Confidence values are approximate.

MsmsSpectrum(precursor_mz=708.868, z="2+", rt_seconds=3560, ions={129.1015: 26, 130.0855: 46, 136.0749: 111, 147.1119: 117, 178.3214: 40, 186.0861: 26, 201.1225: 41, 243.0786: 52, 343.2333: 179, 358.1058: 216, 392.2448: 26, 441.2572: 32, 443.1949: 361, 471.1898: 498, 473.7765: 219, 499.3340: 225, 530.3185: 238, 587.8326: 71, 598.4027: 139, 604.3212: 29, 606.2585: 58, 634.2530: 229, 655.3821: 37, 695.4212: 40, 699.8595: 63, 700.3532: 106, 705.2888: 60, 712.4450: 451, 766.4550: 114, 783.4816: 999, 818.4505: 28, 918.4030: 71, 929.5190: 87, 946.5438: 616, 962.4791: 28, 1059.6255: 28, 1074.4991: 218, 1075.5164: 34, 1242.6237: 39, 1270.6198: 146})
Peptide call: [-18.0106]-EMDLYANVRPVK - 75%
Observed mass: 1415.721 Da
Assignments: 129.1015 (y(1)-H2O) | 130.0855 (y(1)-NH3) | 136.0749 (immonium Y) | 147.1119 (y(1)) | 186.0861 (internal AN) | 243.0786 (b(2)) | 343.2333 (y(3)) | 358.1058 (b(3)) | 392.2448 (y(7)²⁺) | 441.2572 (internal ANVR) | 443.1949 (a(4)) | 471.1898 (b(4)) | 473.7765 (y(8)²⁺) | 499.3340 (y(4)) | 530.3185 (y(9)²⁺) | 587.8326 (y(10)²⁺) | 598.4027 (y(5)) | 606.2585 (a(5)) | 634.2530 (b(5)) | 695.4212 (y(6)-NH3) | 699.8595 (p-H2O²⁺) | 700.3532 (p-NH3²⁺) | 705.2888 (b(6)) | 712.4450 (y(6)) | 766.4550 (y(7)-NH3) | 783.4816 (y(7)) | 918.4030 (b(8)) | 929.5190 (y(8)-NH3) | 946.5438 (y(8)) | 1059.6255 (y(9)) | 1074.4991 (b(9)) | 1242.6237 (a(11)) | 1270.6198 (b(11))

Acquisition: Species in the dataset: Yarrowia lipolytica and Rhodotorula toruloides. Recorded for this sample: strain: IFO0880; material: cells; method: label-free data-dependent acquisition, Orbitrap Fusion Lumos. Digestion enzyme: trypsin. Ion dissociation was performed by HCD.